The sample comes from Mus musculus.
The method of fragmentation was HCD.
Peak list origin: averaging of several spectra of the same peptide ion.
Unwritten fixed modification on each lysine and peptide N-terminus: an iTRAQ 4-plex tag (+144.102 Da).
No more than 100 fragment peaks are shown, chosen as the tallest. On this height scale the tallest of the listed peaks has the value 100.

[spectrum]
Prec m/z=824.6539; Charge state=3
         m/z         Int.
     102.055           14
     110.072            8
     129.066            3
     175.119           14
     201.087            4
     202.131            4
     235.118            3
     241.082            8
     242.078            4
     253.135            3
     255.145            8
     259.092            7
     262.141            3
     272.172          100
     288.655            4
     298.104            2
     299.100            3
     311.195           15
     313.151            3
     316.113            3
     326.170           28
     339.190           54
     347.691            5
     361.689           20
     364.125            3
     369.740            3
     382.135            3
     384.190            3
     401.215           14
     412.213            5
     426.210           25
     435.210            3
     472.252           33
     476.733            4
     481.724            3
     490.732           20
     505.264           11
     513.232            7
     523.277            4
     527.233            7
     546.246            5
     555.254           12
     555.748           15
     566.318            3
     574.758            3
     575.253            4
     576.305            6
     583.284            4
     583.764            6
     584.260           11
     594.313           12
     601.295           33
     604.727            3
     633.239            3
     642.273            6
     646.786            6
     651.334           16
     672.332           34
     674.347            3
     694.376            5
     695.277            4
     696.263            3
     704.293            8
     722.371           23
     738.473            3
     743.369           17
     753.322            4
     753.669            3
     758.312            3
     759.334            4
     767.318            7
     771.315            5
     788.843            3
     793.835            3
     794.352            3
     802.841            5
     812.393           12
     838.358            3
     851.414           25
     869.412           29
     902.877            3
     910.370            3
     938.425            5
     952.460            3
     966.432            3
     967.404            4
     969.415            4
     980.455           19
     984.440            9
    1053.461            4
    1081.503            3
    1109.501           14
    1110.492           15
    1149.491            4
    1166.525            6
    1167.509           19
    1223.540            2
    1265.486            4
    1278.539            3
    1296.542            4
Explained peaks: 175.119: y1 +R, 272.172: y2 +P, 401.215: y3 +E, 472.252: y4 +A, 601.295: y5 +E, 672.332: y6 +A, 743.369: y7 +A, 910.370: y8 +S(ph), 202.131: b1 +G, 339.190: b2 +H, 523.277: b4 +PS, 262.141: b4^2+, 594.313: b5 +A, 651.334: b6 +G, 326.170: b6^2+, 722.371: b7 +A, 361.689: b7^2+, 851.414: b8 +E, 426.210: b8^2+, 980.455: b9 +E, 490.732: b9^2+, 1109.501: b10 +E, 555.254: b10^2+, 1166.525: b11 +G, 583.764: b11^2+, 1223.540: b12 +G, 255.145: y2-NH3, 384.190: y3-NH3, 583.284: y5-H2O, 812.393: y8-H3PO4, 869.412: y9-H3PO4, 435.210: y9-H3PO4^2+, 984.440: y10-H3PO4, 1265.486: y13-H3PO4, 633.239: y13-H3PO4^2+, 505.264: b4-H2O, 253.135: b4-H2O^2+, 576.305: b5-H2O, 288.655: b5-H2O^2+, 481.724: b9-H2O^2+, 546.246: b10-H2O^2+, 574.758: b11-H2O^2+, 646.786: b13-H3PO4^2+, 704.293: b14-H3PO4^2+, 311.195: a2, 566.318: a5, 694.376: a7, 952.460: a9, 1081.503: a10, 129.066: internal AG, 201.087: internal AE, 235.118: internal HP, 241.082: internal EE-H2O, 259.092: internal EE, 298.104: internal EEG-H2O, 313.151: internal PSAG, 316.113: internal EEG, 513.232: internal PSAGAE, 102.055: immonium E, 110.072: immonium H, 555.748: b10^2+ isotope, 1110.492: b10 isotope
First choice: GHPSAGAEEEGGS(ph)DGS(ph)AAEAEPR
Conf.: 99%
Mods: phosphorylation on S13 and phosphorylation on S16
Formula: C89[13C]3H144N29[15N]O46P2
Explained intensity: 82%
Backbone bonds with an ion: 19 of 22
Protein match: Eukaryotic translation initiation factor 3 subunit B (Eif3b, Q8JZQ9)